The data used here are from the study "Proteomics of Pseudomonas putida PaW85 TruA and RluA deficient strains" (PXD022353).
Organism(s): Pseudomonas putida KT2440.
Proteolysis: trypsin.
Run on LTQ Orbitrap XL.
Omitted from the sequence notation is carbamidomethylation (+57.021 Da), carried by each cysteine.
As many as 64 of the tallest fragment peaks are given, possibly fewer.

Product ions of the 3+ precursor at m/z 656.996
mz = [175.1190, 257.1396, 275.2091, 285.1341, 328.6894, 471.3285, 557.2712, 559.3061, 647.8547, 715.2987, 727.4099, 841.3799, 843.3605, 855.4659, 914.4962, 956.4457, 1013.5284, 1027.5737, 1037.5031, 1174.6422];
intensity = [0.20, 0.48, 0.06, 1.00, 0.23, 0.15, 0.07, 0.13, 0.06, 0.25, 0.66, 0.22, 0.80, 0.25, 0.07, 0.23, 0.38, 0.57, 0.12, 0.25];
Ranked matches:
1. QRAEDDQLGTQAPLAAER: 90%
PTMs: none | Chemical formula: C80H133N27O31 | Theoretical neutral mass: 1967.9661 Da | Bond coverage: 7 of 17 | Protein match: Uncharacterized protein (PP_4582, Q88E84) | Species: Pseudomonas putida | Neutral mass: 1967.966 Da | Stretches of unproven order: Q1-D6, G9-T10, P13-E17
Assigned peaks: 175.1190 = y1 | 328.6894 = y6++ | 715.2987 = b6 | 727.4099 = y7 | 843.3605 = b7 | 855.4659 = y8 | 956.4457 = b8 | 1013.5284 = y10